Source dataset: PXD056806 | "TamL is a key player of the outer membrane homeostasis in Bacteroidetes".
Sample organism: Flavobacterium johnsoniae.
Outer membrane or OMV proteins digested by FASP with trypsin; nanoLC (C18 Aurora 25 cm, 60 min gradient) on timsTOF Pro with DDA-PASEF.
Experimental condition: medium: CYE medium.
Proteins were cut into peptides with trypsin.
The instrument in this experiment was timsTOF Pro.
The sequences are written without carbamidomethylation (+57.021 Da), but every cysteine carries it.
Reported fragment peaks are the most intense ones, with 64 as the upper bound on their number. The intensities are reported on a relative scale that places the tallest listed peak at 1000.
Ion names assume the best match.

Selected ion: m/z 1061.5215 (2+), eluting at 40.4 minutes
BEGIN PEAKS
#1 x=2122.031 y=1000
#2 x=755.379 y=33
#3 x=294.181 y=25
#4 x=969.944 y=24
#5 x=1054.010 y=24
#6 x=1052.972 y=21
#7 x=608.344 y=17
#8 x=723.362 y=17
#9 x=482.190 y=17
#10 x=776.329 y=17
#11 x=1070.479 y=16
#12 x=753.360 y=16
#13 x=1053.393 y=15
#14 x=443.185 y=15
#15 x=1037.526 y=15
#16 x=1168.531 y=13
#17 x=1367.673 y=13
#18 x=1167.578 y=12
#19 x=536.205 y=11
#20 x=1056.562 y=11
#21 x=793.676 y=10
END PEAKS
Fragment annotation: 294.181 is y2, 608.344 is y5, 723.362 is y6, 1367.673 is y12, 755.379 is b8, 1037.526 is b11-NH3, 2122.031 is p
Best candidate: ALAGEGQQTVVSEEDKADFK
Assignment confidence: possible, 60%
Precursor neutral mass: 2121.028 Da